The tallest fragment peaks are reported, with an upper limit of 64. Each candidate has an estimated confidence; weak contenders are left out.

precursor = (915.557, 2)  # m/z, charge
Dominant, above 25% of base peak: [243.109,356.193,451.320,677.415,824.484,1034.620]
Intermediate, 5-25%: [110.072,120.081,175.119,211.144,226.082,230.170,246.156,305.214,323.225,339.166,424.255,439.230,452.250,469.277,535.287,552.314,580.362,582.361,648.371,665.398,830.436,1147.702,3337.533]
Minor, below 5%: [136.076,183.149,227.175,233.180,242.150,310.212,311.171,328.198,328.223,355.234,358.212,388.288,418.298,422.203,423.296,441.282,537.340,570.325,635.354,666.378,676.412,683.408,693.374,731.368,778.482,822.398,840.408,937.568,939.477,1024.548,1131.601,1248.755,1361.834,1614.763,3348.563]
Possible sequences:
  NQLILTLPLFPEK(+304.21) (0.99)
Modifications: a TMTpro tag on K13; Share of listed intensity explained: 76%; Backbone bonds with an ion: 11 of 12; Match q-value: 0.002; Species: Python bivittatus; Precursor neutral mass: 1829.099 Da
Matched peaks:
120.081	Imm-F
183.149	LP-CO internal
211.144	LP internal
226.082	b2-NH3
227.175	LI internal
242.150	QL internal
243.109	b2
305.214	intact tag
310.212	ILT-H2O internal
328.198	a3
328.223	ILT internal
339.166	b3-NH3
355.234	QLI internal
356.193	b3
358.212	PLF internal
441.282	a4
451.320	y1
452.250	b4-NH3
469.277	b4
580.362	y2
582.361	b5
665.398	b6-H2O
666.378	b6-NH3
677.415	y3
683.408	b6
778.482	b7-H2O
824.484	y4
937.568	y5
1034.620	y6
1147.702	y7
1248.755	y8
1361.834	y9

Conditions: The sample material stems from Python bivittatus. Experimental condition: material: heart ventricle tissue; mixed: pooled feeding timepoints (TMT multiplex). Cleaved with trypsin. Analysis was carried out on Q Exactive HF-X. Where isotope peaks gave a fragment's charge, it was converted to its singly charged m/z.